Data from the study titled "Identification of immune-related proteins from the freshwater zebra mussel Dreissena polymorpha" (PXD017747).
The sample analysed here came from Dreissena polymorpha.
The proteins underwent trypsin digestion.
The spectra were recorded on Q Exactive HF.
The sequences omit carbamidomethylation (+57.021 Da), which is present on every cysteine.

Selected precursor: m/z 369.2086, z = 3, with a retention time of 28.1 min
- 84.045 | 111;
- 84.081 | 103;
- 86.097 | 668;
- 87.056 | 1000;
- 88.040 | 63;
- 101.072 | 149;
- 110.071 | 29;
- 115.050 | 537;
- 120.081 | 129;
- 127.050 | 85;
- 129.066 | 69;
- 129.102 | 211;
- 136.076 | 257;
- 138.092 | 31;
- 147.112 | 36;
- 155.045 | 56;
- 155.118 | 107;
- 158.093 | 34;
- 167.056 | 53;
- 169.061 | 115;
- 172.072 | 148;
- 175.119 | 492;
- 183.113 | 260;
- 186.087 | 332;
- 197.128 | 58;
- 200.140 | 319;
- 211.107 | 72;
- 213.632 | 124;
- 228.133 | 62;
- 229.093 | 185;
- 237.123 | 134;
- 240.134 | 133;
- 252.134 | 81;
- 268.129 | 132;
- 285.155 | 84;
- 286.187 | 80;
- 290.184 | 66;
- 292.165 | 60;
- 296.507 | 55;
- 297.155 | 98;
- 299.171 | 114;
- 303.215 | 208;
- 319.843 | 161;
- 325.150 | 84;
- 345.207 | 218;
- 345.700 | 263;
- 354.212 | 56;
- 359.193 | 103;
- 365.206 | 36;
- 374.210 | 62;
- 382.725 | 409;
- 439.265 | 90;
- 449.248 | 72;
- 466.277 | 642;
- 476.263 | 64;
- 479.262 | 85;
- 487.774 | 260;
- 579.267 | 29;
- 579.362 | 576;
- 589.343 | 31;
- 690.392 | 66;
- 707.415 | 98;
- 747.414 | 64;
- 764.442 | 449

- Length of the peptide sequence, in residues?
  The peptide is 10 residues long.

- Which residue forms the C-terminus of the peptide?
  Arginine (R)

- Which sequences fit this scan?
  1) GGNLGQIYKR - 99%

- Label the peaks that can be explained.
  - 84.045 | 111 immonium Q-NH3;
- 84.081 | 103 immonium K-NH3;
- 86.097 | 668 immonium L/I;
- 87.056 | 1000 a2;
- 88.040 | 63 unassigned;
- 101.072 | 149 immonium Q;
- 110.071 | 29 unassigned;
- 115.050 | 537 b2;
- 120.081 | 129 unassigned;
- 127.050 | 85 unassigned;
- 129.066 | 69 unassigned;
- 129.102 | 211 unassigned;
- 136.076 | 257 immonium Y;
- 138.092 | 31 unassigned;
- 147.112 | 36 unassigned;
- 155.045 | 56 unassigned;
- 155.118 | 107 unassigned;
- 158.093 | 34 y1-NH3;
- 167.056 | 53 unassigned;
- 169.061 | 115 unassigned;
- 172.072 | 148 int(GN);
- 175.119 | 492 y1;
- 183.113 | 260 unassigned;
- 186.087 | 332 int(GQ);
- 197.128 | 58 unassigned;
- 200.140 | 319 int(NL-CO);
- 211.107 | 72 unassigned;
- 213.632 | 124 unassigned;
- 228.133 | 62 int(NL);
- 229.093 | 185 b3;
- 237.123 | 134 unassigned;
- 240.134 | 133 unassigned;
- 252.134 | 81 unassigned;
- 268.129 | 132 unassigned;
- 285.155 | 84 int(GNL);
- 286.187 | 80 y2-NH3;
- 290.184 | 66 y4 2+;
- 292.165 | 60 int(YK);
- 296.507 | 55 unassigned;
- 297.155 | 98 unassigned;
- 299.171 | 114 int(LGQ);
- 303.215 | 208 y2;
- 319.843 | 161 unassigned;
- 325.150 | 84 b4-NH3;
- 345.207 | 218 unassigned;
- 345.700 | 263 y5-NH3 2+;
- 354.212 | 56 y5 2+;
- 359.193 | 103 unassigned;
- 365.206 | 36 unassigned;
- 374.210 | 62 y6-NH3 2+;
- 382.725 | 409 y6 2+;
- 439.265 | 90 y7 2+;
- 449.248 | 72 y3-NH3;
- 466.277 | 642 y3;
- 476.263 | 64 unassigned;
- 479.262 | 85 unassigned;
- 487.774 | 260 y8-NH3 2+;
- 579.267 | 29 unassigned;
- 579.362 | 576 y4;
- 589.343 | 31 unassigned;
- 690.392 | 66 y5-NH3;
- 707.415 | 98 y5;
- 747.414 | 64 y6-NH3;
- 764.442 | 449 y6

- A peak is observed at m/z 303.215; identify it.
  m/z 303.215 is assigned as y2, that is, the last 2 residues (KR), charge 1+.

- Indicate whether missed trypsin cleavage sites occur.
  Yes, 1: after K9.

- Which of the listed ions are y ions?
  y1, y2, y3, y4, y5, y6 and y7.